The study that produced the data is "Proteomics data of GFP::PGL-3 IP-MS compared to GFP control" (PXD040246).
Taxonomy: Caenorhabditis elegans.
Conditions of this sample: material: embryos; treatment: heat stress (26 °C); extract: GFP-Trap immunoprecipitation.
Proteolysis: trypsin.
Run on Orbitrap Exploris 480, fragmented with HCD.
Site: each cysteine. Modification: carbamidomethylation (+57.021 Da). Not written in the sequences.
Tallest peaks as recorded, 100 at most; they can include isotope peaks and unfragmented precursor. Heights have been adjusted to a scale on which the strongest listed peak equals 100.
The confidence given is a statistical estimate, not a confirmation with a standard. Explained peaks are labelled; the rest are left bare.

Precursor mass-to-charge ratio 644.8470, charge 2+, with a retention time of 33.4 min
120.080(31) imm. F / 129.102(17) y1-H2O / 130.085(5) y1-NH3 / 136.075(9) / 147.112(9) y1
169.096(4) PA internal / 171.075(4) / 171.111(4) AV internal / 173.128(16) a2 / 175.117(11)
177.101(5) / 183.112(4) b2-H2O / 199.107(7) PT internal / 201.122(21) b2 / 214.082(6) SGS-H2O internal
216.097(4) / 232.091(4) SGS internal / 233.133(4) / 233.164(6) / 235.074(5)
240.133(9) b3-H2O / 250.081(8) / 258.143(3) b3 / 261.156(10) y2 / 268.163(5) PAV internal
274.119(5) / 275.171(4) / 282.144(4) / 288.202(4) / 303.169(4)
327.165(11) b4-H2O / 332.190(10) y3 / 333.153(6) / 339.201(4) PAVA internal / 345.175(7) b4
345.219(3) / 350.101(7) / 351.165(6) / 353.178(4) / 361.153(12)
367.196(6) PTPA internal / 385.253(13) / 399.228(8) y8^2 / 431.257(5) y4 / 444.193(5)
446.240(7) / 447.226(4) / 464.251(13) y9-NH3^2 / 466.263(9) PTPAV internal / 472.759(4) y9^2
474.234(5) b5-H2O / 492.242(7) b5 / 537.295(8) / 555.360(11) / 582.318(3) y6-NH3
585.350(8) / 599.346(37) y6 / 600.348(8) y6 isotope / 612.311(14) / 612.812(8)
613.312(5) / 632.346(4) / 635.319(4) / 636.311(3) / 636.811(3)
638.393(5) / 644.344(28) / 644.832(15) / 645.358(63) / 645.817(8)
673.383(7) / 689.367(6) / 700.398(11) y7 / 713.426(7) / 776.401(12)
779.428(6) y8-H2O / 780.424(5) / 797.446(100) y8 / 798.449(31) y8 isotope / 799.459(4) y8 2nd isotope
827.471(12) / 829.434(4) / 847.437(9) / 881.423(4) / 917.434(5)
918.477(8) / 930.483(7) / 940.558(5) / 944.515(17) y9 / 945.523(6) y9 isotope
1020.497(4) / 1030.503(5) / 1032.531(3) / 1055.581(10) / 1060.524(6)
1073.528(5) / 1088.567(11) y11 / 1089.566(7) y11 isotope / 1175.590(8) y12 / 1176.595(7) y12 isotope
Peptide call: LSGSFPTPAVANK (0.99)
Elemental formula: C58H93N15O18
Theoretical neutral mass: 1287.6823 Da
Explained intensity: 53%
Bonds covered: 11 of 12
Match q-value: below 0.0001
Measured neutral mass: 1287.679 Da
Residues whose order the peaks leave open: P8-A9